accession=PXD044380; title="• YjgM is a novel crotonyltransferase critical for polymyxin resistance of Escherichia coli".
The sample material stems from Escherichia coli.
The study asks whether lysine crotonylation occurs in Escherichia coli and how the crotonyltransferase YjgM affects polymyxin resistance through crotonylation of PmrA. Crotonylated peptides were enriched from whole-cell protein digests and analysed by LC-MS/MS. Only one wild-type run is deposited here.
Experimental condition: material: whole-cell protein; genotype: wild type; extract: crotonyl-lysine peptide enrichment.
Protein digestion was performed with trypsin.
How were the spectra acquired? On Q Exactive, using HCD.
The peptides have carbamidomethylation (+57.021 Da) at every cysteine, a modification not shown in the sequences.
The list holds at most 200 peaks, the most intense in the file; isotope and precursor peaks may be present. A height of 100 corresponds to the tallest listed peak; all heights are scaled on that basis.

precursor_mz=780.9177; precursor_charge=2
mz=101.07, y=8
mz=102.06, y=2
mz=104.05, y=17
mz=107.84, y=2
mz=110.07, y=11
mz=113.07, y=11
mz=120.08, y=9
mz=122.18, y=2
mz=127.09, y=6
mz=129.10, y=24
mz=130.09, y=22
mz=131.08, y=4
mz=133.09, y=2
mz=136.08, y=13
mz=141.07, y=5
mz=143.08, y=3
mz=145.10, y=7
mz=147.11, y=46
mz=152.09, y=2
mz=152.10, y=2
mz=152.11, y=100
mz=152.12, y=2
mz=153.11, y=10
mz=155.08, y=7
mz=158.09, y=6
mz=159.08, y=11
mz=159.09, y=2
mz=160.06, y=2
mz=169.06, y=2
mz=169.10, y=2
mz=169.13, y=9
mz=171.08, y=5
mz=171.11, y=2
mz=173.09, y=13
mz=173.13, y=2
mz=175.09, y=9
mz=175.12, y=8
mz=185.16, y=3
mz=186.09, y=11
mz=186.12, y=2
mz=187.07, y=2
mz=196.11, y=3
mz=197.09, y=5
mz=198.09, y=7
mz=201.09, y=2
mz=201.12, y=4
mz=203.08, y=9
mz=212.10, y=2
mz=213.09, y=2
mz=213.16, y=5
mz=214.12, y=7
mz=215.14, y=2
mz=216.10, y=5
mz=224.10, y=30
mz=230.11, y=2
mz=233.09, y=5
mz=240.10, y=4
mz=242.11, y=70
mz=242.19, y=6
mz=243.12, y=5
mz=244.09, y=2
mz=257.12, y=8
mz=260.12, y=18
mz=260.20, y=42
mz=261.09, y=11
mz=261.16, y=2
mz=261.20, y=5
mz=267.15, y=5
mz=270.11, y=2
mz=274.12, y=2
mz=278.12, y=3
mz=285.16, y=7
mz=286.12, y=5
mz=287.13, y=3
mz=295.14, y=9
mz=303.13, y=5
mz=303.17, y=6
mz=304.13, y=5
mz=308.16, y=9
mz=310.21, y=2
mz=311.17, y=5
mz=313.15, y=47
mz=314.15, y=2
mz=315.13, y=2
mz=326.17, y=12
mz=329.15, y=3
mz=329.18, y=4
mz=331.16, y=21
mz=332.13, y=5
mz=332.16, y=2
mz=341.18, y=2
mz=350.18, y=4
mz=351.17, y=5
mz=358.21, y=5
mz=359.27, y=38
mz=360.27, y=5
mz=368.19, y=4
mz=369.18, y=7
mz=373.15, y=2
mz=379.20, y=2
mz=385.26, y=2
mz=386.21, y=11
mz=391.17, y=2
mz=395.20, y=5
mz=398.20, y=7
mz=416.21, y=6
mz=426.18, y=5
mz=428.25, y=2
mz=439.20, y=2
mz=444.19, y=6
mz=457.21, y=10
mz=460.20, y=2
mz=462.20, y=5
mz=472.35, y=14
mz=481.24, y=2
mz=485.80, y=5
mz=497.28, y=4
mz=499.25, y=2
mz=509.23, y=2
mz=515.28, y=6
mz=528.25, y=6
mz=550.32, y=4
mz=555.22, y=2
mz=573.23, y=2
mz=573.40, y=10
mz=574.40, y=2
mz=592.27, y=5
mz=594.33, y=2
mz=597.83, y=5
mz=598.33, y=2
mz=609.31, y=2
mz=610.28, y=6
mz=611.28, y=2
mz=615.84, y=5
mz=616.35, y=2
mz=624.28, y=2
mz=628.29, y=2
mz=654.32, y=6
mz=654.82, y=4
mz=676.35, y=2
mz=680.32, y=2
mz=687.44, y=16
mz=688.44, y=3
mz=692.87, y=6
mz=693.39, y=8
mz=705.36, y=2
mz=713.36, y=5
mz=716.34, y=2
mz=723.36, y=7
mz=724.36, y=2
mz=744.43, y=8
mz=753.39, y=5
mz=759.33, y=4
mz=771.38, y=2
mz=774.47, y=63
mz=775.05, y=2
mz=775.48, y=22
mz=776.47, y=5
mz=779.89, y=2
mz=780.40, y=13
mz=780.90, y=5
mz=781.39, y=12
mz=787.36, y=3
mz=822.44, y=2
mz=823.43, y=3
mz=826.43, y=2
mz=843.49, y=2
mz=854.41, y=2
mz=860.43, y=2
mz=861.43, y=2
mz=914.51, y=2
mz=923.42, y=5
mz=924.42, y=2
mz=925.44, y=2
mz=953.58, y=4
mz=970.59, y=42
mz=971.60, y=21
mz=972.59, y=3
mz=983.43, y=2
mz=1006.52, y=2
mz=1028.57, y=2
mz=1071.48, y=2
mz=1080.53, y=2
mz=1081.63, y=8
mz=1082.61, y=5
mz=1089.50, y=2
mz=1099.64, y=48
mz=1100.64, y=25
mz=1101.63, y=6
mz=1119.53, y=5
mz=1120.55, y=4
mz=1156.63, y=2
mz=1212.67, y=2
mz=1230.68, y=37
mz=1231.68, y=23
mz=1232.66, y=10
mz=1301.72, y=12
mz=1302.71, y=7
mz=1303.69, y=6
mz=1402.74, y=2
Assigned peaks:
242.11  b(3)-H2O
774.47  y(7)
1099.64  y(9)
313.15  b(4)-H2O
147.11  y(1)
970.59  y(8)
260.20  y(2)
359.27  y(3)
1230.68  y(10)
1100.64  y(9)+i
129.10  y(1)-H2O
1231.68  y(10)+i
130.09  y(1)-NH3
775.48  y(7)+i
971.60  y(8)+i
331.16  b(4)
260.12  b(3)
104.05  M immonium
687.44  y(6)
472.35  y(4)
173.09  int(TA)
1301.72  y(11)
326.17  int(EK(+68.03))
159.08  b(2)
261.09  int(ME)
457.21  int(MEK(+68.03))
573.40  y(5)
175.09  int(AM-CO)
308.16  int(EK(+68.03)-H2O)
203.08  int(AM)
1081.63  y(9)-H2O
398.20  int(K(+68.03)SN)
198.09  int(NT-H2O)
155.08  int(TA-H2O)
145.10  int(TA-CO)
692.87  y(12)-H2O^2
242.19  y(2)-H2O
444.19  b(5)-H2O
528.25  int(AMEK(+68.03))
303.17  a(4)
360.27  y(3)+i
311.17  int(NTI-H2O)
615.84  y(10)^2
303.13  int(SNT)
1082.61  y(9)-NH3
141.07  b(2)-H2O
485.80  y(8)^2
243.12  b(3)-H2O+i
332.13  int(AME)
286.12  int(TAM-H2O)
213.16  int(IV)
304.13  int(TAM)
216.10  int(NT)
233.09  int(ME-CO)
462.20  b(5)
261.20  y(2)+i
131.08  a(2)
329.18  int(NTI)
550.32  y(9)^2
688.44  y(6)+i
185.16  int(IV-CO)
787.36  b(7)
314.15  b(4)-H2O+i
215.14  int(TI)
1071.48  b(10)-H2O
574.40  y(5)+i
391.17  int(STAM)
332.16  b(4)+i
428.25  int(NTIV)
102.06  E immonium
616.35  y(10)^2+i
499.25  int(K(+68.03)SNT)
1212.67  y(10)-H2O
439.20  int(MEK(+68.03)-H2O)
573.23  b(6)-H2O
First choice: ASTAMEK(+68.03)SNTIVLK (confidence 99%)
Molecular formula: C67H117N17O23S
Calculated mass: 1559.8229 Da
Mass error: -1.3 ppm
Bond coverage: 12 of 13
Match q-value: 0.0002
Source protein: Large ribosomal subunit protein uL23 (rplW, P0ADZ2)
Protein positions: 20-33
Organism: Escherichia coli